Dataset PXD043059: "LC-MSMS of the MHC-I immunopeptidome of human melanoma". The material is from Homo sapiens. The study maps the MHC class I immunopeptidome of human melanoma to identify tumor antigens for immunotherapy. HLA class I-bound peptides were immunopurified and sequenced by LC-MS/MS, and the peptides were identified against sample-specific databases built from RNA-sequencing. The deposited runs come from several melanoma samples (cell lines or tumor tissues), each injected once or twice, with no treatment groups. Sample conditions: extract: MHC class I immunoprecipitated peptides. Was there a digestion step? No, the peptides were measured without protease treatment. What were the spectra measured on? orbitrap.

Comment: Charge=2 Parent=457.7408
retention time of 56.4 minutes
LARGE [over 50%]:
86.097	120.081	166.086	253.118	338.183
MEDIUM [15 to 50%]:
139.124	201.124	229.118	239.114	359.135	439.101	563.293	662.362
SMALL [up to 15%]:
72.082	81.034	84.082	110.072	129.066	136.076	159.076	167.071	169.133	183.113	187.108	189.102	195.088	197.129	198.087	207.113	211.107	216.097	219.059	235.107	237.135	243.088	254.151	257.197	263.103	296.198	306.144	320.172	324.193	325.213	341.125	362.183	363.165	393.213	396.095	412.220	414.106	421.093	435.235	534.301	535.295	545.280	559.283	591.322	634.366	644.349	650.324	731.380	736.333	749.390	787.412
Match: THVPVGASF
Confidence: 99%
Modified residues: none | Elemental formula: C42H63N11O12 | Calculated mass: 913.4658 Da | Explained intensity: 58% | Bond coverage: 7 of 8 | Taxon: Homo sapiens | Measured neutral mass: 913.467 Da | Order not shown by the fragments: T1-H2
Fragment assignments:
ion	m/z
imm V	72.082
imm H	110.072
imm F	120.081
internal-GA	129.066
internal-AS	159.076
y1+	166.086
internal-VP-CO	169.133
internal-VP	197.129
internal-GAS-H2O	198.087
internal-GAS	216.097
y2-H2O+	235.107
internal-HV	237.135
b2+	239.114
y2+	253.118
internal-PVG	254.151
internal-VPV	296.198
y3-H2O+	306.144
b3-H2O+	320.172
b3+	338.183
y4-H2O+	363.165
internal-PVGAS	412.220
b4+	435.235
b5+	534.301
y6-H2O+	559.283
b6+	591.322
a7+	634.366
b7-H2O+	644.349
b7+	662.362
b8-H2O+	731.380
b8+	749.390